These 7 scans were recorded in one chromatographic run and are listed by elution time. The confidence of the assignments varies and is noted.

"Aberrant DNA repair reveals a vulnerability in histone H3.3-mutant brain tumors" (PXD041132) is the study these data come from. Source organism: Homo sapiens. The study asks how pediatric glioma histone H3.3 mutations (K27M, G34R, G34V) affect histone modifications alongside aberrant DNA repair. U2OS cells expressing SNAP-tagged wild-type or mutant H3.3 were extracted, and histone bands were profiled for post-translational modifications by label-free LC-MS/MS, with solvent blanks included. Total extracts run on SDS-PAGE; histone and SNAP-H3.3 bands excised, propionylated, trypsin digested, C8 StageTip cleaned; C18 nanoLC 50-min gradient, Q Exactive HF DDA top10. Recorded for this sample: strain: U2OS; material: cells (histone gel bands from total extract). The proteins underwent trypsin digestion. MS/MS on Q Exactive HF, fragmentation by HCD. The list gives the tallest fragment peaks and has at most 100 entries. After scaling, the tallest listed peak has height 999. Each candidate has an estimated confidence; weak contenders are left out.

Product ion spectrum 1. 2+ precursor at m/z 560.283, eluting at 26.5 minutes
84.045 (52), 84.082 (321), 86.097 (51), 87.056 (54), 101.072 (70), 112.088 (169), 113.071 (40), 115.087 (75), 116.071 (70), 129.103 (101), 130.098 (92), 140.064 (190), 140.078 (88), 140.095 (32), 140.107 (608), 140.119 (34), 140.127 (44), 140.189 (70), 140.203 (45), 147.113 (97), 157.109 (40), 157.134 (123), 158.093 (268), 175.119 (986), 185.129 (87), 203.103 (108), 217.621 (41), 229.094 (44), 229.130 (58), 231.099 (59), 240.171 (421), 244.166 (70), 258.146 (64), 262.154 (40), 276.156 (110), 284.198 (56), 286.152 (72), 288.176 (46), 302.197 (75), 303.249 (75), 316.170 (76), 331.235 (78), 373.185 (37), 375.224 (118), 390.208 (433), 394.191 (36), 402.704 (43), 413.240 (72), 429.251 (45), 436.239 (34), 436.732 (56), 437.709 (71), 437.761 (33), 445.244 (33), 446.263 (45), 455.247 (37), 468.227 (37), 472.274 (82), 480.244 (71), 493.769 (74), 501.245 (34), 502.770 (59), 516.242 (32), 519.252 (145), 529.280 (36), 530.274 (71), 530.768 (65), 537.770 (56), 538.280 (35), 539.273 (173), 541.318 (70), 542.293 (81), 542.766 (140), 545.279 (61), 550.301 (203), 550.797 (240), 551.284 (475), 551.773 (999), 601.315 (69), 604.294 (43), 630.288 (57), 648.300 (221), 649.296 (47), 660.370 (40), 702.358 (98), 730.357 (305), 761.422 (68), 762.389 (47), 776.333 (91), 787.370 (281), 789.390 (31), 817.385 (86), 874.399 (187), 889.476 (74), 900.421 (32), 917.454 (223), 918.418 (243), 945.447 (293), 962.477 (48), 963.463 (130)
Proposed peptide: K(+56.03)MREESGAR (80%); alternatively (+56.03)-KMREESGAR (10%)
These differ only in where the modification sits.
Observed mass: 1118.551 Da
Annotation (first sequence): imm. E-H2O (84.045) | imm. R-NH3 (112.088) | y1-H2O (157.109) | a1 (157.134) | y1-NH3 (158.093) | y1 (175.119) | y2-NH3 (229.130) | y3-NH3 (286.152) | a2 (288.176) | b2 (316.170) | y4-NH3 (373.185) | y4 (390.208) | y7-NH3^2 (394.191) | y7^2 (402.704) | b7^2 (437.709) | b3-NH3 (455.247) | y8^2 (468.227) | b3 (472.274) | y5-H2O (501.245) | y5 (519.252) | prec-H2O^2 (551.284) | prec-NH3^2 (551.773) | b4 (601.315) | y6-H2O (630.288) | y6 (648.300) | a5 (702.358) | b5 (730.357) | y7-NH3 (787.370) | a6 (789.390) | b6 (817.385) | b7 (874.399) | a8 (917.454) | y8-NH3 (918.418) | b8 (945.447)

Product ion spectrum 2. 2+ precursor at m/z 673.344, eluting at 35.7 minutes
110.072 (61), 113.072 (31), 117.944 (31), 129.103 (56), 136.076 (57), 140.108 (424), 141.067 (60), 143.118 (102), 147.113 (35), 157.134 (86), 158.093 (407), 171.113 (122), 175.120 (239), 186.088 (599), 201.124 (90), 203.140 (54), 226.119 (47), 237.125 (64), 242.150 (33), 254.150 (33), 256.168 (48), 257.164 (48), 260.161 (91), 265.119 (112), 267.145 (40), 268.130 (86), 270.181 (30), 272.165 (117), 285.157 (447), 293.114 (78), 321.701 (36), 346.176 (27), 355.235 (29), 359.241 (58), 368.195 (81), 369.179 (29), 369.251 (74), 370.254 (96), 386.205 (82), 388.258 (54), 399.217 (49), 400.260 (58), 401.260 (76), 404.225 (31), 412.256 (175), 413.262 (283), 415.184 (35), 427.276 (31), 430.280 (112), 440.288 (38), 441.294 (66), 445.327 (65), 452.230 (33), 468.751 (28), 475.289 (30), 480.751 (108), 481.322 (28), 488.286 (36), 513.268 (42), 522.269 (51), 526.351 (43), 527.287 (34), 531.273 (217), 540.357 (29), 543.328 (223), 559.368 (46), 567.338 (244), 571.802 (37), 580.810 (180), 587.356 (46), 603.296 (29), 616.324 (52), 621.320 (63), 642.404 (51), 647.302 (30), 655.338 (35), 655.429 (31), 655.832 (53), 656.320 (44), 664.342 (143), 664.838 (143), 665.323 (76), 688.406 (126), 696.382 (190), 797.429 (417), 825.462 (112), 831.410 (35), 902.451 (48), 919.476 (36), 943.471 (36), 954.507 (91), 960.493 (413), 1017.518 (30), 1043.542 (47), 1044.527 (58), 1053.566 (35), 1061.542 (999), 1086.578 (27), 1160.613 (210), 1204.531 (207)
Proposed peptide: EYVEHTVK(+56.03)ER (65%); alternatively something unlisted (35%)
Observed mass: 1344.673 Da
Annotation: imm. H (110.072) | imm. Y (136.076) | y1-NH3 (158.093) | y1 (175.120) | a2 (265.119) | b2 (293.114) | y6-H2O^2 (404.225) | y7-H2O^2 (468.751) | y3 (488.286) | y8^2 (527.287) | y4 (587.356) | prec-H2O^2 (664.342) | prec-NH3^2 (664.838) | y5 (688.406) | y6 (825.462) | y7 (954.507) | y8 (1053.566)

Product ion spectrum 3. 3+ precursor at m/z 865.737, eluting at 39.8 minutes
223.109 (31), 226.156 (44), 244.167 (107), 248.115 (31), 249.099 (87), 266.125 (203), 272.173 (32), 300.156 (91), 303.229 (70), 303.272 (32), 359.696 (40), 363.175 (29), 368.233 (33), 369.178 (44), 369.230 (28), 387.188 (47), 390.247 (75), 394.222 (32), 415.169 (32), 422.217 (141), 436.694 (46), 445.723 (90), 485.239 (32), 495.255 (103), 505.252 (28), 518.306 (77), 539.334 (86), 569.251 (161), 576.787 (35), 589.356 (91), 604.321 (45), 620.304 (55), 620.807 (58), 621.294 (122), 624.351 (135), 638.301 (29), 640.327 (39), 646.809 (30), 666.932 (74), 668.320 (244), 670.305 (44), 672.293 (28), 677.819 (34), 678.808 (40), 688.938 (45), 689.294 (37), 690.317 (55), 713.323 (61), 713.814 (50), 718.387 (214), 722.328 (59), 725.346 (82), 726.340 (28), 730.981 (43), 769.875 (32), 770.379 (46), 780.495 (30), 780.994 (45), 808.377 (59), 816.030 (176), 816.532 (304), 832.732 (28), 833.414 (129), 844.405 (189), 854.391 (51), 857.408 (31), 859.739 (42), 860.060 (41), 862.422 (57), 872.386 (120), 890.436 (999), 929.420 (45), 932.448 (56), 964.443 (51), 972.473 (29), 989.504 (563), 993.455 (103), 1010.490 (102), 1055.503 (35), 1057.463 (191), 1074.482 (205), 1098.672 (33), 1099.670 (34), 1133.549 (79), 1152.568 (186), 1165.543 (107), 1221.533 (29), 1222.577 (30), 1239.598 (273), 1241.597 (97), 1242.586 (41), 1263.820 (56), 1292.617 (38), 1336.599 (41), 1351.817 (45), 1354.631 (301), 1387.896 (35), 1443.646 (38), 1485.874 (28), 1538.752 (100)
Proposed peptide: HQGVM(+15.99)VGMGQK(+72.02)DSYVGDEAQSKR (75%); alternatively something unlisted (25%)
Observed mass: 2594.189 Da
Annotation: b2-H2O (248.115) | b2-NH3 (249.099) | b2 (266.125) | y6^2 (359.696) | b7^2 (363.175) | y3 (390.247) | a4 (394.222) | b4 (422.217) | y8^2 (445.723) | y9^2 (495.255) | b5-CH4SO (505.252) | y4 (518.306) | b5 (569.251) | y10^2 (576.787) | b6-CH4SO (604.321) | y11^2 (620.304) | y11^2 M+1 (620.807) | b11^2 (621.294) | a6 (640.327) | b6 (668.320) | y12^2 (677.819) | b12^2 (678.808) | b13-H2O^2 (713.323) | b13-NH3^2 (713.814) | y6 (718.387) | b13^2 (722.328) | b7 (725.346) | y7 (833.414) | prec-CH4SO^3 (844.405) | prec-H2O^3 (859.739) | prec-NH3^3 (860.060) | y8 (890.436) | y17^2 (964.443) | y9-NH3 (972.473) | y9 (989.504) | y21-CH4SO^2 (1133.549) | y10 (1152.568) | y21^2 (1165.543) | y11-NH3 (1222.577) | y11 (1239.598) | b12-CH4SO (1292.617) | y12 (1354.631) | b13 (1443.646)

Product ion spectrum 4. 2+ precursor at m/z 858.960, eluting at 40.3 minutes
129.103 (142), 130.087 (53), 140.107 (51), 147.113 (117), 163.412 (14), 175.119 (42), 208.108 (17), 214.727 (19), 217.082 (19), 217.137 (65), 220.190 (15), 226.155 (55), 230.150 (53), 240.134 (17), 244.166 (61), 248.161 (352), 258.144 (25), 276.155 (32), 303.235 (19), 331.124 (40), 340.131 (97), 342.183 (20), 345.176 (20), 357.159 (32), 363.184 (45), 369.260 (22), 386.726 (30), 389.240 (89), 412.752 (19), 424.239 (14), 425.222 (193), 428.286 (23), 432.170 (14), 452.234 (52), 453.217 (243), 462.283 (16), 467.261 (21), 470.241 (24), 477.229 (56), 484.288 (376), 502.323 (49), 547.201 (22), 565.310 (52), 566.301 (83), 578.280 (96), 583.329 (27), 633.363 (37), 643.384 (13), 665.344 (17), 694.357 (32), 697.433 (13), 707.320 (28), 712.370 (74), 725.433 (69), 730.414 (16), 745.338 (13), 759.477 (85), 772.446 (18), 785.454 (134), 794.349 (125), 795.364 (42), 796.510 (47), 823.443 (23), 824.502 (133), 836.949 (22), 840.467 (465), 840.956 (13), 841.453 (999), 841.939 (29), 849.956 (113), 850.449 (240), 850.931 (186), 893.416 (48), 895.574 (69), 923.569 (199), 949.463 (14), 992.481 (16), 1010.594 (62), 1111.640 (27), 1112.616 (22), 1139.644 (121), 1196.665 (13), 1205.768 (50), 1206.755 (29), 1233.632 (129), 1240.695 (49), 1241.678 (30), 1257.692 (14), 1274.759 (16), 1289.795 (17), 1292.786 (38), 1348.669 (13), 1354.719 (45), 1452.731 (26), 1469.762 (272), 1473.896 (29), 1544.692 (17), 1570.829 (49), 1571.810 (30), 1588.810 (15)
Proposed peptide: RIVDGK(+56.03)VVSETNDTK (90%)
Mods: propionylation on K6
Calculated monoisotopic mass: 1715.9054 Da
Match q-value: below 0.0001
Observed mass: 1715.905 Da
Order not shown by the fragments: R1-V3, G5-K6
Annotation: y1-H2O (129.103) | y1-NH3 (130.087) | y1 (147.113) | int SE (217.082) | y2-H2O (230.150) | y2 (248.161) | int TND (331.124) | y3-H2O (345.176) | y3 (363.184) | b3 (369.260) | b7^2 (412.752) | int SETN (432.170) | b8^2 (462.283) | b4-NH3 (467.261) | y4 (477.229) | b4 (484.288) | y5 (578.280) | a6 (697.433) | y6 (707.320) | b6 (725.433) | y7 (794.349) | b7 (824.502) | prec-H2O^2 (849.956) | prec-NH3^2 (850.449) | y8 (893.416) | a8 (895.574) | b8 (923.569) | y9 (992.481) | b9 (1010.594) | a10 (1111.640) | b10 (1139.644) | y11 (1233.632) | b11 (1240.695) | y12 (1348.669) | b12 (1354.719) | b13-NH3 (1452.731) | b13 (1469.762) | b14 (1570.829)

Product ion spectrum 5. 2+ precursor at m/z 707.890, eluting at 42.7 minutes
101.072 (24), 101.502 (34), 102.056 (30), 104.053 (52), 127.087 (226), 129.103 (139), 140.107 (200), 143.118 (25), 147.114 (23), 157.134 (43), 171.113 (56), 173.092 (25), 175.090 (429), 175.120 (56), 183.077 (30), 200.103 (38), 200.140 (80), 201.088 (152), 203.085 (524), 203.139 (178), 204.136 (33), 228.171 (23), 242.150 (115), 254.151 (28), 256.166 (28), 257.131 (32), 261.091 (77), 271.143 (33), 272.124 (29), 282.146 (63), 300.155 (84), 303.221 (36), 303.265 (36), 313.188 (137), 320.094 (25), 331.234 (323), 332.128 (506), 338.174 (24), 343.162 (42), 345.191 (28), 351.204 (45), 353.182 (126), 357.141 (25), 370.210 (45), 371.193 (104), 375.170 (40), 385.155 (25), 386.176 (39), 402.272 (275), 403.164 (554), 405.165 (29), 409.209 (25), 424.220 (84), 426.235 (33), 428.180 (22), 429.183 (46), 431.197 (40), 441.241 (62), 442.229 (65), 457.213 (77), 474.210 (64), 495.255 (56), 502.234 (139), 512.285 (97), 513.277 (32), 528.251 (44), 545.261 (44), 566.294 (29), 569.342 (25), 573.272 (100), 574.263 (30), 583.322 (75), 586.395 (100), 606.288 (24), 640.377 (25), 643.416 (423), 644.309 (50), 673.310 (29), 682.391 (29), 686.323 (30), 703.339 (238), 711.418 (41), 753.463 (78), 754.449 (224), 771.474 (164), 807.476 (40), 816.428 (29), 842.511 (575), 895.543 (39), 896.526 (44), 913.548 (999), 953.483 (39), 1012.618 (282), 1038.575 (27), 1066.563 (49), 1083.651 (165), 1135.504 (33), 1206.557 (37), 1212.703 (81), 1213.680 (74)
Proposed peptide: AMEAVAAQGK(+56.03)AK(+56.03)K (85%); alternatively something unlisted (15%)
Mods: propionylation on K10 and propionylation on K12
Calculated monoisotopic mass: 1413.7650 Da
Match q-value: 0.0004
Observed mass: 1413.765 Da
Order not shown by the fragments: A1-M2
Annotation: imm. Q (101.072) | imm. E (102.056) | imm. M (104.053) | y1-H2O (129.103) | int AV-CO (143.118) | y1 (147.114) | int AV (171.113) | int EA-CO (173.092) | a2 (175.090) | int EA-H2O (183.077) | int AQ (200.103) | int EA (201.088) | b2 (203.085) | int K(+56.03)A-CO (228.171) | int GK(+56.03) (242.150) | int K(+56.03)A (256.166) | int ME (261.091) | int AAQ (271.143) | int EAV-H2O (282.146) | int EAV (300.155) | int GK(+56.03)A (313.188) | y2 (331.234) | b3 (332.128) | int QGK(+56.03) (370.210) | int EAVA (371.193) | a4 (375.170) | b4-H2O (385.155) | y3 (402.272) | b4 (403.164) | int MEAV (431.197) | b5 (502.234) | b6 (573.272) | y4 (586.395) | y5 (643.416) | b7 (644.309) | y6-NH3 (754.449) | y6 (771.474) | y7 (842.511) | y8-NH3 (896.526) | y8 (913.548) | y9 (1012.618) | y10 (1083.651) | y11 (1212.703)

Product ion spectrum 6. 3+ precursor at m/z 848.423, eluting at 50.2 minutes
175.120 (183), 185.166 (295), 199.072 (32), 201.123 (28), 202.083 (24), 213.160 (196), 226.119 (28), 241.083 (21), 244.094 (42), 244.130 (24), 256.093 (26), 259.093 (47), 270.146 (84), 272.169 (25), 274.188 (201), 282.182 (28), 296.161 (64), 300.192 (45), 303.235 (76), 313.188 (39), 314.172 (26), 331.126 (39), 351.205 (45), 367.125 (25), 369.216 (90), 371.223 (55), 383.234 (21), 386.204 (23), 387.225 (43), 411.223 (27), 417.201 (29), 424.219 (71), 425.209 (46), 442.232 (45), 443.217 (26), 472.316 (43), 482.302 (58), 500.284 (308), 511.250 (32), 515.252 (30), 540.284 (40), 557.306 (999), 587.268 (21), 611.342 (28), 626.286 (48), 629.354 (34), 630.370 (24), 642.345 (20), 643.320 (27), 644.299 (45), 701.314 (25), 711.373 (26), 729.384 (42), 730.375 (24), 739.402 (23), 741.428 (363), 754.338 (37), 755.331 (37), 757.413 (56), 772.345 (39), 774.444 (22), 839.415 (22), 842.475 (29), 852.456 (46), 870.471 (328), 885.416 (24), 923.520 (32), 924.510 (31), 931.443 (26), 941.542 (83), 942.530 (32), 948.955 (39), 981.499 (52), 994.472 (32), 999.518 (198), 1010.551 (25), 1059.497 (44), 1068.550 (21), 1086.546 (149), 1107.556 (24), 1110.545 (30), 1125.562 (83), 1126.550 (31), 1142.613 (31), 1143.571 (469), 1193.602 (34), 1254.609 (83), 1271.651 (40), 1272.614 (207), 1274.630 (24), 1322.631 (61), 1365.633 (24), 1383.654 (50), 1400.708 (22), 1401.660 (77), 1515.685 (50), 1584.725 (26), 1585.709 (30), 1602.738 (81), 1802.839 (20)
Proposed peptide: VLSSIEQK(+56.03)SNEEGSEEK(+56.03)GPEVR (90%)
Mods: propionylation on K8 and propionylation on K17
Calculated monoisotopic mass: 2542.2399 Da
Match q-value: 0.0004
Observed mass: 2542.247 Da
Order not shown by the fragments: V1-L2, I5-E6, P19-E20
Annotation: y1 (175.120) | a2 (185.166) | int LS (201.123) | int SN (202.083) | b2 (213.160) | int EE-H2O (241.083) | int NE (244.094) | int EE (259.093) | y2 (274.188) | b3-H2O (282.182) | int EK(+56.03)-H2O (296.161) | b3 (300.192) | int QK(+56.03) (313.188) | int EK(+56.03) (314.172) | int SNE (331.126) | b4-H2O (369.216) | y3-NH3 (386.204) | b4 (387.225) | int SSIE (417.201) | int EQK(+56.03)-H2O (424.219) | int EQK(+56.03) (442.232) | int EEK(+56.03) (443.217) | b5-H2O (482.302) | y4 (500.284) | int K(+56.03)SNE (515.252) | y5-NH3 (540.284) | y5 (557.306) | b6-H2O (611.342) | b6 (629.354) | b7-H2O (739.402) | y6 (741.428) | b7 (757.413) | y7-H2O (852.456) | y7 (870.471) | y15-NH3^2 (885.416) | b8-H2O (923.520) | b8-NH3 (924.510) | b8 (941.542) | y16-H2O^2 (948.955) | y8-H2O (981.499) | y8 (999.518) | b9-H2O (1010.551) | y9 (1086.546) | y10-NH3 (1126.550) | b10 (1142.613) | y10 (1143.571) | b11 (1271.651) | y11 (1272.614) | b12 (1400.708) | y12 (1401.660) | y13 (1515.685) | y14-H2O (1584.725) | y14-NH3 (1585.709) | y14 (1602.738) | b16 (1802.839)

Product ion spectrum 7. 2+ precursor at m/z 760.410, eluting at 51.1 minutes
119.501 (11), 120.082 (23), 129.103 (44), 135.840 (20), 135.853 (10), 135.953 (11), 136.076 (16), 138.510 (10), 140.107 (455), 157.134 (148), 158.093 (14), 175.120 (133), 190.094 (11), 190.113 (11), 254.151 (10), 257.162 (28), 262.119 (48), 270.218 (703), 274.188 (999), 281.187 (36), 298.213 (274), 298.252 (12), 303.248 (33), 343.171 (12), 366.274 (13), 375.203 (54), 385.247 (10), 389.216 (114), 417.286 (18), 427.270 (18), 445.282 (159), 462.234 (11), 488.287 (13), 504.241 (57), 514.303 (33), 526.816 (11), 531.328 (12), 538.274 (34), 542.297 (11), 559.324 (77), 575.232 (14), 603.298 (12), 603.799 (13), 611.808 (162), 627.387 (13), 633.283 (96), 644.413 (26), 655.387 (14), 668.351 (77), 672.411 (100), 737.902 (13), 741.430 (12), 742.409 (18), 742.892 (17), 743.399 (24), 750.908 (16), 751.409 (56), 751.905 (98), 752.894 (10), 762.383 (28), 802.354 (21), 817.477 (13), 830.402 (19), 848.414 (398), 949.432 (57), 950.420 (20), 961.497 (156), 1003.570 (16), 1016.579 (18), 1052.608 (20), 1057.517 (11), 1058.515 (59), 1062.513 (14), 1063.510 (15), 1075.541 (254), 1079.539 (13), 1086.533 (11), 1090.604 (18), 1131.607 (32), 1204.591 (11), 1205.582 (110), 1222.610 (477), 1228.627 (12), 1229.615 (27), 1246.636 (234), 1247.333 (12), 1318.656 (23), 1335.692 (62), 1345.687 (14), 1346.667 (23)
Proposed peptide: K(+56.03)LFNLSKEDDVR (80%); alternatively (+56.03)-KLFNLSKEDDVR (10%)
These differ only in where the modification sits.
Observed mass: 1518.805 Da
Annotation (first sequence): imm. F (120.082) | a1 (157.134) | y1-NH3 (158.093) | y1 (175.120) | y2-NH3 (257.162) | int FN (262.119) | a2 (270.218) | y2 (274.188) | b2-NH3 (281.187) | b2 (298.213) | int LFN (375.203) | y3 (389.216) | a3 (417.286) | b3-H2O (427.270) | b3 (445.282) | int FNLS (462.234) | int LFNL (488.287) | y4 (504.241) | a4 (531.328) | y9^2 (538.274) | b4-NH3 (542.297) | b4 (559.324) | y10-NH3^2 (603.298) | y10-NH3^2 M+1 (603.799) | y10^2 (611.808) | y5 (633.283) | a5 (644.413) | b5-NH3 (655.387) | y11^2 (668.351) | b5 (672.411) | b6-H2O (741.430) | b6-NH3 (742.409) | prec-H2O^2 (751.409) | prec-NH3^2 (751.905) | y7-H2O (830.402) | y7 (848.414) | y8 (961.497) | b8 (1016.579) | y9-NH3 (1058.515) | y9 (1075.541) | b9 (1131.607) | y10-H2O (1204.591) | y10-NH3 (1205.582) | y10 (1222.610) | b10-H2O (1228.627) | b10-NH3 (1229.615) | b10 (1246.636) | y11-NH3 (1318.656) | y11 (1335.692)